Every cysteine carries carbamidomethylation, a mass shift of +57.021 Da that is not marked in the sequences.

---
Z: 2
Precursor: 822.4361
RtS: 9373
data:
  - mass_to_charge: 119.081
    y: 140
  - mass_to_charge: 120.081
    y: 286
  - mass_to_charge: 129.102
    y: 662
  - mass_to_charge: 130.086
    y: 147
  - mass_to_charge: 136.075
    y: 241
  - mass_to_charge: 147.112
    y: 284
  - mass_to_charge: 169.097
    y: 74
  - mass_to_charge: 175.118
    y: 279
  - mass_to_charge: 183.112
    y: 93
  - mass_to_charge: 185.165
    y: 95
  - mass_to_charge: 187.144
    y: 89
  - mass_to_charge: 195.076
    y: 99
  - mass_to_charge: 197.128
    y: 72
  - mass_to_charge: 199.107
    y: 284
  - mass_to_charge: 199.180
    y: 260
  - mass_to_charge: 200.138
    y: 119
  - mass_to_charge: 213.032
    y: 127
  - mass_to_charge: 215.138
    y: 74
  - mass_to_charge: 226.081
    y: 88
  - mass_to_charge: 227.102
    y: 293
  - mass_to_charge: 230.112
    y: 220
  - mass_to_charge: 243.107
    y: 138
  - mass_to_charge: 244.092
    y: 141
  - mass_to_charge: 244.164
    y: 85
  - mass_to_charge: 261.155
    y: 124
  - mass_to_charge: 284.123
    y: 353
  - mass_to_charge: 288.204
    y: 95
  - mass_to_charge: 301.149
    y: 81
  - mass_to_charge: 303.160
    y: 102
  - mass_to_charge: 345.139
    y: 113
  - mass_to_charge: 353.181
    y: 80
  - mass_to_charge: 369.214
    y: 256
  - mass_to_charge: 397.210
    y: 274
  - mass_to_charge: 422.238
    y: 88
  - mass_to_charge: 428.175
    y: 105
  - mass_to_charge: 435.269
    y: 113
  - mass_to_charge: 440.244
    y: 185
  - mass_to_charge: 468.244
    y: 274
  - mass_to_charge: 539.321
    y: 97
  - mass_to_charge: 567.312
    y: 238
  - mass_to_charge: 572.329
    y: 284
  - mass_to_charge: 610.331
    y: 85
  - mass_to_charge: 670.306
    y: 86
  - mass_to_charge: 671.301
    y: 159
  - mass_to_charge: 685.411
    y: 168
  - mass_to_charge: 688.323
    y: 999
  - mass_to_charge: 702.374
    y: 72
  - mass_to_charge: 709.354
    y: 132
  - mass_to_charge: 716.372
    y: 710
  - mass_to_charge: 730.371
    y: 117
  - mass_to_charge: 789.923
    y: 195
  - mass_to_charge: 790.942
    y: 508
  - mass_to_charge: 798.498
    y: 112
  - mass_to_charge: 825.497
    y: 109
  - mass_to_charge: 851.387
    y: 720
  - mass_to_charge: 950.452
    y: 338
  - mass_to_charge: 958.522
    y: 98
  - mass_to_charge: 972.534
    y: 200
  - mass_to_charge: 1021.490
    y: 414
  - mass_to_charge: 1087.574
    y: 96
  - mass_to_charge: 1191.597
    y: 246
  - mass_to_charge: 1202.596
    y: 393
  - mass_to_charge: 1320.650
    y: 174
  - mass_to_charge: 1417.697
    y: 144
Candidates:
#1 LLPEGLAVYPSQDNK: very strong, 99%
Modifications: none | Calculated mass: 1642.8566 Da | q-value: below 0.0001 | Source protein: Large ribosomal subunit protein bL9m (mrpl9, A8E5P5) | Position in protein: 109-123 | Precursor neutral mass: 1642.858 Da | Residues whose order the peaks leave open: G5-L6, P10-D13
Ions assigned:
y1-18	129.102
y1-17	130.086
Y immonium	136.075
y1	147.112
a2	199.180
y2	261.155
int(PEG)	284.123
int(LPEG)	397.210
int(PSQD)	428.175
int(PEGLA)	468.244
int(PEGLAV)	567.312
y6-18	670.306
y6-17	671.301
y6	688.323
y13^2	709.354
y7	851.387
y8	950.452
y9	1021.490
y11	1191.597
y12	1320.650
y13	1417.697

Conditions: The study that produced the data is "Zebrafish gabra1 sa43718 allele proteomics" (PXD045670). Sampled organism(s): Danio rerio. Experimental condition: material: whole brain homogenate. Digestion enzyme: trypsin. The measurements were made on Q Exactive.